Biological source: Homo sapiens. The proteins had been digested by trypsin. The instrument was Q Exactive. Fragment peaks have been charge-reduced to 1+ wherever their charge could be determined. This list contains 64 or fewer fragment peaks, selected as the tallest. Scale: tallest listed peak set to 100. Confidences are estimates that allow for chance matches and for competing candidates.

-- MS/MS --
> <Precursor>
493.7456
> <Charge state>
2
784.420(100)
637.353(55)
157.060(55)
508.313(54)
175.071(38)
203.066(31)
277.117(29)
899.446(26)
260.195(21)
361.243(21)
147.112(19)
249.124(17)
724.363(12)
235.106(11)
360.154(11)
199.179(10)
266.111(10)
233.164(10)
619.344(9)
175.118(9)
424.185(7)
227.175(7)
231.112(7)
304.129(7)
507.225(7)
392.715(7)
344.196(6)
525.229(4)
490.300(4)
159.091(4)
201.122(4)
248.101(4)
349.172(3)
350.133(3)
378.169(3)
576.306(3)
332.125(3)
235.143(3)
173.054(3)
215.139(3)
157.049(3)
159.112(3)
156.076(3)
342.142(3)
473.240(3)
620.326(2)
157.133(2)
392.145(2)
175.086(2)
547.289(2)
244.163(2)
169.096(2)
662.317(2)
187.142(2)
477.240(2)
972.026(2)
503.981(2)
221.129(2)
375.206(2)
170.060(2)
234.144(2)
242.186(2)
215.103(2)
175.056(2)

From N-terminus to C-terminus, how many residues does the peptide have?
Peptide length = 8 residues.

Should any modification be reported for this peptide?
No, none.

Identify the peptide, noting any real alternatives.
{"SDFEFTLK": "near certain, 99%"}

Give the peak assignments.
784.420 y6 | 637.353 y5 | 508.313 y4 | 175.071 a2 | 203.066 b2 | 277.117 int(FE) | 899.446 y7 | 260.195 y2 | 361.243 y3 | 147.112 y1 | 249.124 int(FT) | 619.344 y5-H2O | 424.185 int(FEF) | 231.112 int(FT-H2O) | 392.715 y6 2+ | 525.229 int(FEFT) | 490.300 y4-H2O | 350.133 b3 | 332.125 b3-H2O | 215.139 int(TL) | 620.326 y5-NH3 | 392.145 int(DFE) | 187.142 int(TL-CO) | 221.129 int(FT-CO) | 242.186 y2-H2O